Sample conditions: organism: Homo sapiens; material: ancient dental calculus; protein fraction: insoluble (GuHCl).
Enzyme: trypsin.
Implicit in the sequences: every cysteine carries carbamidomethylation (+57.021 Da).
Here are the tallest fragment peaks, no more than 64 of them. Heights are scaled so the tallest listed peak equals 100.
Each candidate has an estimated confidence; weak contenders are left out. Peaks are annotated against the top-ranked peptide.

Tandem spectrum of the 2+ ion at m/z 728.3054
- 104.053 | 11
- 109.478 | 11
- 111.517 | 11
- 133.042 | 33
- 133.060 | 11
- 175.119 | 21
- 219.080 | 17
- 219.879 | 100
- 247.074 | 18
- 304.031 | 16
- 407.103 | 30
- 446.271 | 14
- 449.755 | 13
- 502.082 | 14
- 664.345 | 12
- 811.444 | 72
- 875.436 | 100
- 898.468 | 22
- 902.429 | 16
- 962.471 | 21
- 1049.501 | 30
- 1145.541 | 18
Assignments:
y1 +R	175.119
y4 +ASL	446.271
y6 +AM[Oxidation]	664.345
y8 +PN	875.436
y9 +S	962.471
y10 +S	1049.501
b2 +MD	247.074
b3 +C	407.103
y8-CH4SO	811.444
y9-CH4SO	898.468
y11-CH4SO	1145.541
a2	219.080
Imm-M	104.053
Imm-C(cam)	133.042
Best hit: MDCSSPNAM[Oxidation]ASLR (secure, 99%)
Molecular formula: C55H94N18O22S3 | Mass error: +0.7 ppm | Bond coverage: 7 of 12 | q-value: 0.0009 | Precursor neutral mass: 1454.596 Da | Order not shown by the fragments: M1-D2, P6-N7, A8-M9, A10-L12